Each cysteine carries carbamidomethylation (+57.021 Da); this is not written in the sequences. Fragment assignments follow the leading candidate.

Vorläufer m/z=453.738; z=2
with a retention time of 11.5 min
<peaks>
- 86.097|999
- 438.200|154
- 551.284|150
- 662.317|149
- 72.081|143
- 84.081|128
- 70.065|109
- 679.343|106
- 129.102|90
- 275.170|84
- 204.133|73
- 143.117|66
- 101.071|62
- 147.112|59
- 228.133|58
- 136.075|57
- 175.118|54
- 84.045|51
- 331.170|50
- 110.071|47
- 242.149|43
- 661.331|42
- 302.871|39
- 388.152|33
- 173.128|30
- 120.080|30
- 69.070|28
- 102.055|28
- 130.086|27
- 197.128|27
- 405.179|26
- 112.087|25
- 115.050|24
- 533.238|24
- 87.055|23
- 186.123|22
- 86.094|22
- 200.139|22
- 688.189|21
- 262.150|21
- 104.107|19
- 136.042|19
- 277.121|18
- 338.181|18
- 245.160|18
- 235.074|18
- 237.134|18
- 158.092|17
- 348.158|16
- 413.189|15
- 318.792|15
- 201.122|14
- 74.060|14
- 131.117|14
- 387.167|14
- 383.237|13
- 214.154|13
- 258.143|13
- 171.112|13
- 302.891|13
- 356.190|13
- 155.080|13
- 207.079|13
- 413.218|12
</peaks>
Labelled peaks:
* 147.112 = y1
* 204.133 = y2
* 275.170 = y3
* 438.200 = y4
* 551.284 = y5
* 679.343 = y6
* 115.050 = b2
* 228.133 = b3
* 356.190 = b4
* 129.102 = y1-H2O
* 130.086 = y1-NH3
* 186.123 = y2-H2O
* 258.143 = y3-NH3
* 662.317 = y6-NH3
* 338.181 = b4-H2O
* 87.055 = a2
* 200.139 = a3
* 143.117 = internal GI-CO
* 171.112 = internal GI
* 207.079 = internal M(+31.99)A-CO
* 214.154 = internal IQ-CO
* 235.074 = internal M(+31.99)A
* 242.149 = internal IQ
* 277.121 = internal IM(+31.99)
* 348.158 = internal IM(+31.99)A
* 405.179 = internal QIM(+31.99)
* 84.045 = imm. Q-NH3
* 84.081 = imm. K-NH3
* 86.097 = imm. L/I
* 101.071 = imm. Q
Peptide call: GGIQIM(+31.99)AGK
Reliability: 90%
Modifications: dioxidation on M6
Molecular formula: C37H67N11O13S
Explained intensity: 71%
Cleavages seen: 7 of 8
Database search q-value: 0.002
Taxon: Mus musculus
Residues whose order the peaks leave open: none

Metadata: Origin (species): Mus musculus. Recorded for this sample: treatment: anti-MCCA antibody pull-down. The protease used was trypsin. Setup: Q Exactive, HCD.